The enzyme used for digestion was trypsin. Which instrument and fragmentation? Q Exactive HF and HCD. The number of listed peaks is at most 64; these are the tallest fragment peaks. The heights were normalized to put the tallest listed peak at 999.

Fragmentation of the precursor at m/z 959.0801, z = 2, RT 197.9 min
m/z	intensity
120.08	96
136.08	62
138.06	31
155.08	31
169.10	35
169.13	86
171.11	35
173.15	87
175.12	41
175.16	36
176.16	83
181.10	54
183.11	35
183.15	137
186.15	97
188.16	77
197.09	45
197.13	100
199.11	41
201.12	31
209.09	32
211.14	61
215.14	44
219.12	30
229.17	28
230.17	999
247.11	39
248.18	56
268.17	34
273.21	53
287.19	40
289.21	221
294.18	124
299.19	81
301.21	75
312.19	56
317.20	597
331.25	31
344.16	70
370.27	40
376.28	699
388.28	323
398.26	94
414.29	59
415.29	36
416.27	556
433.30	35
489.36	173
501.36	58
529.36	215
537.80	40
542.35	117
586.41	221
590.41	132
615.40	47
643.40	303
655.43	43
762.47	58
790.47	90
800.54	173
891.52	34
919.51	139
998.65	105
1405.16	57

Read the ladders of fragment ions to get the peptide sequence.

Neutral precursor mass: 1916.146 Da, from m/z 959.0801 at charge 2+.

For the y series, read from the C-terminus and start from water plus a proton (19.018):
y1 376.28: +357.26 = K(+229.16)
y2 489.36: +113.08 = L/I
y3 590.41: +101.05 = T
y5 800.54: +210.13 = possibly L/I + P (order not shown)
y7 998.65: +198.11 = possibly P + T (order not shown)
What remains between the final y ion and the whole peptide (MH+)? 918.50 = an unresolved gap

b ions read from the N-terminal end; the starting point is a proton (1.007):
b1 317.20: +316.19 = S with the terminal +229.16
b2 416.27: +99.07 = V
b3 529.36: +113.09 = L/I
b4 643.40: +114.04 = N
b5 790.47: +147.07 = F
b6 919.51: +129.04 = E

From these steps alone: (tmt)-SVLNFE{198.11}{210.13}TLK(tmt). L = Leu or Ile.

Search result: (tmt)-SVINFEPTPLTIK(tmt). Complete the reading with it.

198.11 Da is PT, whose residues add up to 198.100.
210.13 Da is PL, whose residues add up to 210.137.
Its calculated mass is 1916.139 Da, and the precursor gives 1916.146.

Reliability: high, 99%
Identified fragments:
immonium F: 120.08
internal PT-CO: 171.11
internal PT-H2O: 181.10
internal PL-CO: 183.15
internal LT-H2O: 197.13
internal PT: 199.11
internal PL: 211.14
internal LT: 215.14
whole tag: 230.17
a1: 289.21
internal TPL-H2O: 294.18
internal TPL: 312.19
b1: 317.20
y1: 376.28
a2: 388.28
b2-H2O: 398.26
b2: 416.27
y2: 489.36
a3: 501.36
b3: 529.36
y3: 590.41
a4: 615.40
b4: 643.40
a5: 762.47
b5: 790.47
y5: 800.54
a6: 891.52
b6: 919.51
y7: 998.65